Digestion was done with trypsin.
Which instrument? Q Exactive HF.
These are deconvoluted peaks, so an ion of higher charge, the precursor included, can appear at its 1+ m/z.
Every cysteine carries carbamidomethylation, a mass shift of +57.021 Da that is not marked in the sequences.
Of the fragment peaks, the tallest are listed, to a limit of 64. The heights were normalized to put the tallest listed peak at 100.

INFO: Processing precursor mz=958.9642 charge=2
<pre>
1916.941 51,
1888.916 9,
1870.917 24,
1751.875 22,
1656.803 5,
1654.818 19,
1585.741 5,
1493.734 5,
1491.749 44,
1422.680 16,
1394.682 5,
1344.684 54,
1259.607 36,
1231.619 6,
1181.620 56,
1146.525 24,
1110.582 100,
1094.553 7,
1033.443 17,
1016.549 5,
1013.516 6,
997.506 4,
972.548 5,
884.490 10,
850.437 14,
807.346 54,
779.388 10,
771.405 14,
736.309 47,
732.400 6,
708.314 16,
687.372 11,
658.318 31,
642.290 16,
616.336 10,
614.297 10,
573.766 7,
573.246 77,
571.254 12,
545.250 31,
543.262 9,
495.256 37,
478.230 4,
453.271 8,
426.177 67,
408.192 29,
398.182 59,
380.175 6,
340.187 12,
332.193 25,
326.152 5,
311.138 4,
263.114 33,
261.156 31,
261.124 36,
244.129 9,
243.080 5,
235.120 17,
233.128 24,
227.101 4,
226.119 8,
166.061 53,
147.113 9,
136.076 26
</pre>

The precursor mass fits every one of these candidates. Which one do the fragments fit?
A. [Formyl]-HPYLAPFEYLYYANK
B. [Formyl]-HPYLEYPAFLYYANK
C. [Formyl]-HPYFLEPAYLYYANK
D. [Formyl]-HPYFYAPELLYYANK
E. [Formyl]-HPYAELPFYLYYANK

The peptide is [Formyl]-HPYFYAPELLYYANK (D).

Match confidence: 85%
Labelled peaks:
- 147.113: y1
- 261.156: y2
- 332.193: y3
- 495.256: y4
- 658.318: y5
- 771.405: y6
- 884.490: y7
- 1110.582: y9
- 1181.620: y10
- 1344.684: y11
- 1491.749: y12
- 1654.818: y13
- 1751.875: y14
- 166.061: b1
- 263.114: b2
- 426.177: b3
- 573.246: b4
- 736.309: b5
- 807.346: b6
- 1033.443: b8
- 1146.525: b9
- 573.766: b9++
- 1259.607: b10
- 1422.680: b11
- 1585.741: b12
- 244.129: y2-NH3
- 478.230: y4-NH3
- 235.120: a2
- 398.182: a3
- 545.250: a4
- 708.314: a5
- 1231.619: a10
- 1394.682: a11
- 227.101: int. PE
- 233.128: int. PY-CO
- 261.124: int. PY
- 311.138: int. YF
- 340.187: int. PEL
- 408.192: int. PYF
- 453.271: int. PELL
- 571.254: int. PYFY
- 616.336: int. PELLY
- 642.290: int. PYFYA
- 136.076: imm. Y